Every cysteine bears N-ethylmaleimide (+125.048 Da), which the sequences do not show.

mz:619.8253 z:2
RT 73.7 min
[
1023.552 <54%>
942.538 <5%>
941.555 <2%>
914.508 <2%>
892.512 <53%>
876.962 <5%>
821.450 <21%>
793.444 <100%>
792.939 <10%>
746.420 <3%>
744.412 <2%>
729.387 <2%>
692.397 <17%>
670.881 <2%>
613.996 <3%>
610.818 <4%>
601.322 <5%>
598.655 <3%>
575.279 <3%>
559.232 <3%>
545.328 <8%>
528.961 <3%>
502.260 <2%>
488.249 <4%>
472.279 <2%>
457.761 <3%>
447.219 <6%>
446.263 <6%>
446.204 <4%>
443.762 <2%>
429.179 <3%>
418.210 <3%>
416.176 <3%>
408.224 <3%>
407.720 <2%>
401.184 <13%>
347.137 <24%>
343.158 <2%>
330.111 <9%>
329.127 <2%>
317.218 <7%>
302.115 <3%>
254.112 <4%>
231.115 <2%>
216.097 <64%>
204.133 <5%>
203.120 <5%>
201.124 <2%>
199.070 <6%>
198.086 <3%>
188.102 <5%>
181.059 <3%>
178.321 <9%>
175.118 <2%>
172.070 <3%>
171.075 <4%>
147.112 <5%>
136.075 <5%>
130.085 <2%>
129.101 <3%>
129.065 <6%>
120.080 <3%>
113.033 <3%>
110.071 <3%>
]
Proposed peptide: TNMVTFVEGLK
P(correct): 99%
Mods: none; Chemical formula: C55H91N13O17S; Monoisotopic mass: 1237.6377 Da; Precursor mass error: -1.3 ppm; Backbone bonds with an ion: 8 of 10; Precursor neutral mass: 1237.636 Da
Assignments:
147.112,y1
317.218,y3
446.263,y4
545.328,y5
692.397,y6
793.444,y7
892.512,y8
1023.552,y9
216.097,b2
347.137,b3
446.204,b4
129.101,y1-H2O
130.085,y1-NH3
198.086,b2-H2O
199.070,b2-NH3
329.127,b3-H2O
330.111,b3-NH3
429.179,b4-NH3
188.102,a2
418.210,a4
610.818,parent-H2O++
201.124,VT internal
203.120,MV-CO internal
231.115,MV internal
120.080,F immonium

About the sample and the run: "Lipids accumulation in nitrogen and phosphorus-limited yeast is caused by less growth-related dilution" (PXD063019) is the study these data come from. Species listed for the study: Yarrowia lipolytica and Rhodotorula toruloides. The sample: strain: IFO0880; material: cells; method: label-free data-dependent acquisition, Orbitrap Fusion Lumos. The proteins were cleaved with trypsin. Fragmentation was done with HCD.